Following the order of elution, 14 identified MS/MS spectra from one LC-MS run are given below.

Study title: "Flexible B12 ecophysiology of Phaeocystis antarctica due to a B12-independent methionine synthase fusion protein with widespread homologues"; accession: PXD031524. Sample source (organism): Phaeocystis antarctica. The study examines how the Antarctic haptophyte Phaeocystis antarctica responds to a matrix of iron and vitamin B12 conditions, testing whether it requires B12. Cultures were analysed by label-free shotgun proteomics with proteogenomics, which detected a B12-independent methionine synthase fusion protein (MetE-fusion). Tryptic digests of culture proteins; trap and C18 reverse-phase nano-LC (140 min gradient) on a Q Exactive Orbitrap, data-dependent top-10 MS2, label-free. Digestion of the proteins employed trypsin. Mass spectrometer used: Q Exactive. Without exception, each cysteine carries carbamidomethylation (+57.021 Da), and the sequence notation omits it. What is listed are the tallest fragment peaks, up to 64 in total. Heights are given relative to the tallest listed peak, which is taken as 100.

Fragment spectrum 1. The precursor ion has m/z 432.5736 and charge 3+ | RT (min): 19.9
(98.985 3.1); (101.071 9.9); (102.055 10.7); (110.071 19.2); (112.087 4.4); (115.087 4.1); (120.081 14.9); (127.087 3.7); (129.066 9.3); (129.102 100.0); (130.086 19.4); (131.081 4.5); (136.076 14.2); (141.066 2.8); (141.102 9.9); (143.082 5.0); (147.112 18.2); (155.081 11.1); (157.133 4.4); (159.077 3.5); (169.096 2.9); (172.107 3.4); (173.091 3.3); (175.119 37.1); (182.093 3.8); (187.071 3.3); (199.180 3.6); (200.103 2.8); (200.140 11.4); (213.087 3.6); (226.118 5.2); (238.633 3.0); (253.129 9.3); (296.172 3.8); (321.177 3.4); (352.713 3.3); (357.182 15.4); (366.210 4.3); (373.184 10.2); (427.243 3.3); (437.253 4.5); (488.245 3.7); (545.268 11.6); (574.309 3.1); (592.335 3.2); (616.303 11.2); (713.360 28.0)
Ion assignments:
y1: 175.119
y4: 488.245
y5: 545.268
y6: 616.303
y7: 713.360
y7 2+: 357.182
b2: 200.103
y3-H2O: 373.184
b2-H2O: 182.093
b3-H2O: 253.129
b4-H2O: 366.210
b5-H2O: 437.253
a1: 101.071
a2: 172.107
int(PAG): 226.118
immonium R-NH3: 112.087
Candidate sequences:
- QAALAKPAGPTDR, 99%
Chemical formula: C55H94N18O18
Mass error: -0.3 ppm
Share of listed intensity explained: 35%
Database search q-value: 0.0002
From protein: Nucleoplasmin-like domain-containing protein (PANT1444_LOCUS12891, A0A7S0HSF8)
Protein positions: 55-67
Order not shown by the fragments: Q1-A2, A3-K6, P10-D12

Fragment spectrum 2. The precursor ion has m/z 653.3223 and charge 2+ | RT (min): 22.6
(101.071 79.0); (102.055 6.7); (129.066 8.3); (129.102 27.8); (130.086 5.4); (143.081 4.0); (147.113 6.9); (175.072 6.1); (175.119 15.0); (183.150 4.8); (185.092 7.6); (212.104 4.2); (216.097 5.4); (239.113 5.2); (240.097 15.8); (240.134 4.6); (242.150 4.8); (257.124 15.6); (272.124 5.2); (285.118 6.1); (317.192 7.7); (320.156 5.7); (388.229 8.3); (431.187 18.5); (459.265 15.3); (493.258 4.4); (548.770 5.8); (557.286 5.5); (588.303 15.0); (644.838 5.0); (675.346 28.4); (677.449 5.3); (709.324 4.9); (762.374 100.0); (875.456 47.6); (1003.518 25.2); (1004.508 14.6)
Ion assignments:
y1: 175.119
y3: 317.192
y4: 388.229
y5: 459.265
y6: 588.303
y7: 675.346
y8: 762.374
y9: 875.456
y10: 1003.518
b2: 175.072
b4: 431.187
y10-H2O 2+: 493.258
y11-H2O 2+: 557.286
b3-H2O: 285.118
int(AA): 143.081
int(SQ): 216.097
int(QL): 242.150
int(QQ): 257.124
int(EAA): 272.124
immonium Q: 101.071
immonium E: 102.055
Candidate sequences:
- SSQQLSSEAAAAR, 99%
Chemical formula: C51H88N18O22
Mass error: -1.5 ppm
Share of listed intensity explained: 76%
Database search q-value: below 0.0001
From protein: Uncharacterized protein (PANT1444_LOCUS7930, A0A7S0EG51)
Protein positions: 49-61
Order not shown by the fragments: none

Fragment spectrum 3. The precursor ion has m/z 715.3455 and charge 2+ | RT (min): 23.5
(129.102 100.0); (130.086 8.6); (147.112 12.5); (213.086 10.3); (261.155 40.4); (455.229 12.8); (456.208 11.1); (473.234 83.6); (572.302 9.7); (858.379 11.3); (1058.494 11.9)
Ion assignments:
y1: 147.112
y2: 261.155
y4: 473.234
y5: 572.302
y9: 1058.494
b8: 858.379
y1-H2O: 129.102
y1-NH3: 130.086
y4-H2O: 455.229
y4-NH3: 456.208
int(PD): 213.086
Candidate sequences:
- [Acetyl]-SGGKEEEVVPDNK, 90%
Chemical formula: C59H96N16O25
Mass error: +2.2 ppm
Share of listed intensity explained: 100%
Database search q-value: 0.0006
From protein: glycylpeptide N-tetradecanoyltransferase (PANT1444_LOCUS13242, A0A7S0HSS9)
Protein positions: 2-14
Order not shown by the fragments: S1-K4, E5-V8, P10-D11

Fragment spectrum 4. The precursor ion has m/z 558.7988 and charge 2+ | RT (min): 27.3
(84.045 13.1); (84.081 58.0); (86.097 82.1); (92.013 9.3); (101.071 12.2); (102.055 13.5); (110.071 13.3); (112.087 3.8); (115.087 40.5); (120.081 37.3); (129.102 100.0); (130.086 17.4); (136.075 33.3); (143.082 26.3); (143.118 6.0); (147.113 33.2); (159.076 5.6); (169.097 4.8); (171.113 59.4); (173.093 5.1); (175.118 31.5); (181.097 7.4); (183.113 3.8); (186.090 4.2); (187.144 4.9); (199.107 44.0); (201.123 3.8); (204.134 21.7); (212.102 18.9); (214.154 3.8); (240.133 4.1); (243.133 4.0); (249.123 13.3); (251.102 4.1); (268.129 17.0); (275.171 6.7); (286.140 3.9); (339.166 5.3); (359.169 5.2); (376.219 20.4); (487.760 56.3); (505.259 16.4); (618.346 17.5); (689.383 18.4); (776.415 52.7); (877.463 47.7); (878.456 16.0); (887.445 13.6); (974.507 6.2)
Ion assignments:
y1: 147.113
y2: 204.134
y3: 275.171
y4: 376.219
y5: 505.259
y6: 618.346
y7: 689.383
y8: 776.415
y9: 877.463
y10: 974.507
y10 2+: 487.760
b2: 143.082
b3: 240.133
y1-H2O: 129.102
y1-NH3: 130.086
a2: 115.087
int(SA): 159.076
int(AP): 169.097
int(PT-CO): 171.113
int(TA): 173.093
int(PT-H2O): 181.097
int(PT): 199.107
int(LE): 243.133
int(PTS-H2O): 268.129
int(PTS): 286.140
immonium E-H2O: 84.045
immonium K-NH3: 84.081
immonium L/I: 86.097
immonium E: 102.055
Candidate sequences:
- AAPTSALETAGK, 99%
Chemical formula: C47H81N13O18
Mass error: +0.7 ppm
Share of listed intensity explained: 77%
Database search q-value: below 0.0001
From protein: Leishmanolysin (PANT1444_LOCUS14416, A0A7S0HTZ4)
Protein positions: 488-499
Order not shown by the fragments: none

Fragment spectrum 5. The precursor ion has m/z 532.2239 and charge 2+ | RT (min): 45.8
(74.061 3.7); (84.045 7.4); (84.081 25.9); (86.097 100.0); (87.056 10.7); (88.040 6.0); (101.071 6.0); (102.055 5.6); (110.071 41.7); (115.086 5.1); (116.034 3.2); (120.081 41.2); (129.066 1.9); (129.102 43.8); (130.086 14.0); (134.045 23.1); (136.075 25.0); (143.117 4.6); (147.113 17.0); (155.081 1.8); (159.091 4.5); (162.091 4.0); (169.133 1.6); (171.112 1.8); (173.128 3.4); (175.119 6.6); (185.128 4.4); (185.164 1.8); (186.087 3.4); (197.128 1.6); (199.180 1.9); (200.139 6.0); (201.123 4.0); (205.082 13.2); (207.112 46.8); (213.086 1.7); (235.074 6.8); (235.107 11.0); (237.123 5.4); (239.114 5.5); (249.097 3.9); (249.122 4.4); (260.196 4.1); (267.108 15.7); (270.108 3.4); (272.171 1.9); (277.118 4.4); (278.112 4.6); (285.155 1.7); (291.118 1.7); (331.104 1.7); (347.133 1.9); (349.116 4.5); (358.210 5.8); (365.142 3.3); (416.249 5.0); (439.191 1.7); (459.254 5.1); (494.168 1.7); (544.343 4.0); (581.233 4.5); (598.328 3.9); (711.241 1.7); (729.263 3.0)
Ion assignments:
y1: 134.045
y2: 205.082
b2: 235.107
y1-H2O: 116.034
b5-H2O: 581.233
b6-NH3: 729.263
a2: 207.112
int(IA): 185.128
int(SM[Oxidation]): 235.074
int(YN): 278.112
int(NSM[Oxidation]-H2O): 331.104
int(YNS-H2O): 347.133
int(NSM[Oxidation]): 349.116
int(YNS): 365.142
immonium L/I: 86.097
immonium N: 87.056
immonium D: 88.040
immonium F: 120.081
immonium Y: 136.075
Candidate sequences:
- SFYNSM[Oxidation]IAD, 90%
Chemical formula: C46H66N10O17S
Mass error: +0.4 ppm
Share of listed intensity explained: 51%
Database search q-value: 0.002
From protein: Large ribosomal subunit protein uL4 C-terminal domain-containing protein (PANT1444_LOCUS7470, A0A7S0EDW9)
Protein positions: 379-387
Order not shown by the fragments: S1-F2, Y3-I7

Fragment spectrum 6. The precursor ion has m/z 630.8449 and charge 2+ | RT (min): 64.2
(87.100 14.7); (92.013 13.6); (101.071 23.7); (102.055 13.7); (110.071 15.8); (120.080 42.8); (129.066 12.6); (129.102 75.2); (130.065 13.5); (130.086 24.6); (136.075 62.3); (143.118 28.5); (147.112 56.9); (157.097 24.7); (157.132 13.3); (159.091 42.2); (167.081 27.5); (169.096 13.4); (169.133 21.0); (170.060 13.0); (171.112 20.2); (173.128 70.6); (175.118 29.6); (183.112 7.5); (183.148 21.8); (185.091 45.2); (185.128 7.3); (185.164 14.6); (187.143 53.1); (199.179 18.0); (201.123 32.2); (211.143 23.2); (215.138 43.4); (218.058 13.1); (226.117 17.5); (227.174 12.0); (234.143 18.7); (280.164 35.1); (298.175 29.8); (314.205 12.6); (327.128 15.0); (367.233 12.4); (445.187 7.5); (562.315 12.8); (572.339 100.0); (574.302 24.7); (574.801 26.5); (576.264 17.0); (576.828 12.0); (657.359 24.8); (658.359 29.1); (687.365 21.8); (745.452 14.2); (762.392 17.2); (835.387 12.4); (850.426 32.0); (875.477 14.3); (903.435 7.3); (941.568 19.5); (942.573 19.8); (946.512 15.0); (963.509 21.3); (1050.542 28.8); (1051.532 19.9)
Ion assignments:
y1: 147.112
y2: 234.143
y6: 572.339
y7: 687.365
y8: 850.426
y9: 963.509
y10: 1050.542
y11 2+: 574.302
b2: 211.143
b3: 298.175
y1-H2O: 129.102
y1-NH3: 130.086
b3-H2O: 280.164
a2: 183.148
int(PAG): 226.117
int(PSLYD): 576.264
immonium Y: 136.075
y11 2+ isotope: 574.801
Candidate sequences:
- IPSLYDPAGLSK, 99%
Chemical formula: C58H93N13O18
Mass error: -0.7 ppm
Share of listed intensity explained: 40%
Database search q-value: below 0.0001
From protein: Uncharacterized protein (PANT1444_LOCUS19382, A0A7S0I1K4)
Protein positions: 162-173
Order not shown by the fragments: P7-L10

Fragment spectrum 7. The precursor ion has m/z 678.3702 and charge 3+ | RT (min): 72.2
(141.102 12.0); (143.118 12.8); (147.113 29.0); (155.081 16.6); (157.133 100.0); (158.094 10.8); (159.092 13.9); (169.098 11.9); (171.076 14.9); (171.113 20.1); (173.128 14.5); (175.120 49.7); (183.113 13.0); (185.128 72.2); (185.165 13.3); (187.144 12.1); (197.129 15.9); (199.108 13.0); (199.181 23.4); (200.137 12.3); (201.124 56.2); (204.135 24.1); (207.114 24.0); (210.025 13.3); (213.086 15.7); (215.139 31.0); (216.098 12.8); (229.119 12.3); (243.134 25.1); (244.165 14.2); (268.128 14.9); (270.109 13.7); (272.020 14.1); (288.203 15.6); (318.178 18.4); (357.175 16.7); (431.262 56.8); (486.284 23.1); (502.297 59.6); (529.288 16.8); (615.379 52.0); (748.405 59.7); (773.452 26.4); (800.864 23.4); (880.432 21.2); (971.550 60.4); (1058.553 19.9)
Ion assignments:
y1: 147.113
y2: 204.135
y3: 318.178
y4: 431.262
y5: 502.297
y6: 615.379
y8: 773.452
y10: 971.550
y10 2+: 486.284
b2: 185.128
a2: 157.133
int(PT-CO): 171.113
int(LS-CO): 173.128
int(LS-H2O): 183.113
int(TI-CO): 187.144
int(TI-H2O): 197.129
int(PT): 199.108
int(LS): 201.124
int(TI): 215.139
int(PTSA): 357.175
Candidate sequences:
- AILSSM[Oxidation]AATISPTSAIALNGK, 90%
Chemical formula: C87H153N23O30S
Mass error: +0.7 ppm
Share of listed intensity explained: 58%
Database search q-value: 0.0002
From protein: AMP-dependent synthetase/ligase domain-containing protein (PANT1444_LOCUS4087, A0A7S0E8W3)
Protein positions: 261-281
Order not shown by the fragments: A1-I2, L3-S11, P12-T13, S14-A15

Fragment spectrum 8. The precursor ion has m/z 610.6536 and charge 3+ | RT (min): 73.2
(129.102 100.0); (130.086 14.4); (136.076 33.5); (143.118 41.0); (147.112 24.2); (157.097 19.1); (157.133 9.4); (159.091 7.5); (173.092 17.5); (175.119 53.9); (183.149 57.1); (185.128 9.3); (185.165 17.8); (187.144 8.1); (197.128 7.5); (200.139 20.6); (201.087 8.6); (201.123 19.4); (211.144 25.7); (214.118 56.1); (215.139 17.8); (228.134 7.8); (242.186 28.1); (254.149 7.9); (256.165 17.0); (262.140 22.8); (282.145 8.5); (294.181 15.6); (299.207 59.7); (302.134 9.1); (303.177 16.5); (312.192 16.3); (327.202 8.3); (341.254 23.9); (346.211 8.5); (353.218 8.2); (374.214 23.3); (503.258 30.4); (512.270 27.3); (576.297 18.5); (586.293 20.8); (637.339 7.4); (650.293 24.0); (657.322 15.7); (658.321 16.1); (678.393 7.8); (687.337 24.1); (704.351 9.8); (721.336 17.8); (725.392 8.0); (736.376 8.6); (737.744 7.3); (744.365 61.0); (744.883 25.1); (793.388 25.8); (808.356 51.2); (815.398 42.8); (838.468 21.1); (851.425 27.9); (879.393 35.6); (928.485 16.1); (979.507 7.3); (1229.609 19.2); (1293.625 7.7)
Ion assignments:
y1: 175.119
y2: 303.177
y3: 374.214
y4: 503.258
y5: 650.293
y6: 721.336
y7: 808.356
y8: 879.393
y12: 1293.625
b2: 157.097
b3: 214.118
b4: 327.202
b9: 838.468
y5-CH4SO: 586.293
y7-CH4SO: 744.365
y8-CH4SO: 815.398
y9-CH4SO: 928.485
y12-CH4SO: 1229.609
a2: 129.102
a4: 299.207
int(GGI): 228.134
int(PIT-H2O): 294.181
int(TAE): 302.134
int(PIT): 312.192
int(PITAE): 512.270
Candidate sequences:
- VGGIPITAELASAM[Oxidation]EAQR, 99%
Chemical formula: C77H132N22O27S
Mass error: +2.0 ppm
Share of listed intensity explained: 53%
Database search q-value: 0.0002
From protein: Lactate/malate dehydrogenase C-terminal domain-containing protein (PANT1444_LOCUS18925, A0A7S0NDM3)
Protein positions: 322-339
Order not shown by the fragments: V1-G2, P5-I6, T7-E9

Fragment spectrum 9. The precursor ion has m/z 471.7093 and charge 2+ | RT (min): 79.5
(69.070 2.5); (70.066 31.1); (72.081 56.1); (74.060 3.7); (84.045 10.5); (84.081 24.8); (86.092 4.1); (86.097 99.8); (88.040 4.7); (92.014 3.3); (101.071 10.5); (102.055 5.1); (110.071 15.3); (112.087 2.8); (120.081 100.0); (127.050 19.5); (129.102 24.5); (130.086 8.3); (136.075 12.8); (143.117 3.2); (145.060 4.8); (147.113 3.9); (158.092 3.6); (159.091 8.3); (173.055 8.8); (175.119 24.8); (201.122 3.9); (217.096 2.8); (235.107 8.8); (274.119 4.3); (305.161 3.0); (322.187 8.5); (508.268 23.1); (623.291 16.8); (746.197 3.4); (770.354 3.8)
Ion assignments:
y1: 175.119
y2: 322.187
y3: 508.268
y4: 623.291
y5: 770.354
b2: 173.055
y1-NH3: 158.092
y2-NH3: 305.161
a2: 145.060
immonium D: 88.040
immonium R-NH3: 112.087
immonium F: 120.081
immonium W: 159.091
Candidate sequences:
- GDFDWFR, 99%
Chemical formula: C45H55N11O12
Mass error: +0.9 ppm
Share of listed intensity explained: 37%
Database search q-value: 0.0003
From protein: Peroxisomal membrane protein MPV17 (PANT1444_LOCUS20023, A0A6T7UAW2)
Protein positions: 160-166
Order not shown by the fragments: G1-D2

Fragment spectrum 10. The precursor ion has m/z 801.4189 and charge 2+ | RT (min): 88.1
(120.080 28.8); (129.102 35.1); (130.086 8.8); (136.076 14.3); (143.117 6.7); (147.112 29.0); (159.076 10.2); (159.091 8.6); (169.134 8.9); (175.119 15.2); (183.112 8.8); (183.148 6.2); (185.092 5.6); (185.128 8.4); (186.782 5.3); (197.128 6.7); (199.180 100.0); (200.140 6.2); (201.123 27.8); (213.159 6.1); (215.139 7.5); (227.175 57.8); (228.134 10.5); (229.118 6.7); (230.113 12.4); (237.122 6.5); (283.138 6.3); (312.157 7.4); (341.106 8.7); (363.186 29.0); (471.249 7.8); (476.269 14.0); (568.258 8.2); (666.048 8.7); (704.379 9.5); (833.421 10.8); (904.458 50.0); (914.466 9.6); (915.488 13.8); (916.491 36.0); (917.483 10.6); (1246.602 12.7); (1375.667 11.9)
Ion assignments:
y1: 147.112
y3: 363.186
y4: 476.269
y6: 704.379
y7: 833.421
y8: 904.458
y11: 1246.602
b2: 227.175
y1-H2O: 129.102
y1-NH3: 130.086
b5-NH3: 568.258
a2: 199.180
int(LS-H2O): 183.112
int(LA): 185.128
int(NL-CO): 200.140
int(LS): 201.123
int(VL): 213.159
int(NL): 228.134
int(EV): 229.118
Candidate sequences:
- LLEDNLAEEVLSEK, 99%
Chemical formula: C69H116N16O27
Mass error: +2.3 ppm
Share of listed intensity explained: 62%
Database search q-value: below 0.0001
From protein: Clp protease ATP binding subunit (clpC, G9FI96)
Protein positions: 781-794
Order not shown by the fragments: D4-L6, E9-V10, S12-E13

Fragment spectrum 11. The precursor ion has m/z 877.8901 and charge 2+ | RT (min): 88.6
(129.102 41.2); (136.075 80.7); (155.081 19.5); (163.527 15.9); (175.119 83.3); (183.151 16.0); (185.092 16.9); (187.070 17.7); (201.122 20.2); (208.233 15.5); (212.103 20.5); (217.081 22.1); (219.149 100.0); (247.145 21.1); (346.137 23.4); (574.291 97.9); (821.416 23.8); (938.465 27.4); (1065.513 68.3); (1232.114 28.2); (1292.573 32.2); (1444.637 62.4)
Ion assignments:
y1: 175.119
y9: 1292.573
b2: 247.145
y11-CH4SO: 1444.637
a2: 219.149
immonium Y: 136.075
Candidate sequences:
- VFDTYDEYM[Oxidation]TWLR, 90%
Chemical formula: C81H111N17O25S
Mass error: -0.1 ppm
Share of listed intensity explained: 44%
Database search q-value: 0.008
From protein: magnesium chelatase (PANT1444_LOCUS16355, A0A6T7T859)
Protein positions: 280-292
Order not shown by the fragments: V1-F2, D3-T4, Y5-L12

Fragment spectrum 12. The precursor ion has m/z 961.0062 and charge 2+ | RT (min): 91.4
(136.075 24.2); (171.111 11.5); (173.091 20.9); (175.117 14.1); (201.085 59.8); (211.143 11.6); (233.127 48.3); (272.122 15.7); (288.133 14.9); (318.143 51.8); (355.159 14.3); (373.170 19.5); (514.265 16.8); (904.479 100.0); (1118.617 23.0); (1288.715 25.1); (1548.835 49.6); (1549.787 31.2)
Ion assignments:
y8: 904.479
y10: 1118.617
y12: 1288.715
y14: 1548.835
b2: 201.085
b3: 272.122
b4: 373.170
b4-H2O: 355.159
a2: 173.091
int(GL): 171.111
int(LP): 211.143
int(PYG): 318.143
immonium Y: 136.075
Candidate sequences:
- AEATPYGLTLPMSETLVK, 90%
Chemical formula: C86H141N19O28S
Mass error: +3.3 ppm
Share of listed intensity explained: 77%
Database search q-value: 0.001
From protein: Uncharacterized protein (PANT1444_LOCUS8815, A0A7S0EL18)
Protein positions: 639-656
Order not shown by the fragments: A1-E2, P5-Y6, G7-L8, T9-L10, P11-K18

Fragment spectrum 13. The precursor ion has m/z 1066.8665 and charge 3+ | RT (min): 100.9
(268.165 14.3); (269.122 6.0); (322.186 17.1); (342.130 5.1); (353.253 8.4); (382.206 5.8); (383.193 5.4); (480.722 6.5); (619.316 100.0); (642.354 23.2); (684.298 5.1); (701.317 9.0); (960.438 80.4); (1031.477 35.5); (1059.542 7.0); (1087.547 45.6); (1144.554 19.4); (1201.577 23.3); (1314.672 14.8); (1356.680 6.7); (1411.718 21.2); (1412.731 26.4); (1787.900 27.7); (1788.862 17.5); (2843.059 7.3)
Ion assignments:
y2: 322.186
y5: 619.316
y8: 960.438
y8 2+: 480.722
y9: 1031.477
y10: 1144.554
y11: 1201.577
y12: 1314.672
y13: 1411.718
b6: 642.354
b10: 1087.547
int(PLG): 268.165
int(PGN): 269.122
int(PED): 342.130
int(PGNL): 382.206
int(DPLG): 383.193
y13 isotope: 1412.731
Candidate sequences:
- AETALRPGYQPGNLGFDPLGLAPEDPAEFR, 90%
Chemical formula: C144H216N38O45
Mass error: -0.2 ppm
Share of listed intensity explained: 84%
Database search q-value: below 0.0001
From protein: Chlorophyll a-b binding protein, chloroplastic (PANT1444_LOCUS19711, A0A7S0I2K5)
Protein positions: 64-93
Order not shown by the fragments: A1-R6, P7-Q10, P11-D17, P23-D25, P26-E28, F29-R30

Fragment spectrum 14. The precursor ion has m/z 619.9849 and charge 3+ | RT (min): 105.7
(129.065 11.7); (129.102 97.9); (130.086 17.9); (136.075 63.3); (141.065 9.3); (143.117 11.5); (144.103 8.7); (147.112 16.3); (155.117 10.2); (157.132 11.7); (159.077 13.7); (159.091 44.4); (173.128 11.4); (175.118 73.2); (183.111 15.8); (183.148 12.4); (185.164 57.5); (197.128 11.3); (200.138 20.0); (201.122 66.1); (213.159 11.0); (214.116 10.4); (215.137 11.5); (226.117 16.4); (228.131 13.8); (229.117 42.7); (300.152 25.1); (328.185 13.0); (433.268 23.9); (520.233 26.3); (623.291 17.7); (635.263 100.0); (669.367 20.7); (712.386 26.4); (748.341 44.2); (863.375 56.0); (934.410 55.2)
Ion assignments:
y1: 175.118
y4: 520.233
y5: 635.263
y6: 748.341
y7: 863.375
y8: 934.410
b2: 213.159
a2: 185.164
int(VEA): 300.152
int(VEV): 328.185
Candidate sequences:
- LVEVVEAALADIDESER, 90%
Chemical formula: C79H132N20O31
Mass error: -2.1 ppm
Share of listed intensity explained: 42%
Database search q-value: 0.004
Order not shown by the fragments: L1-V2, E3-L9, E14-E16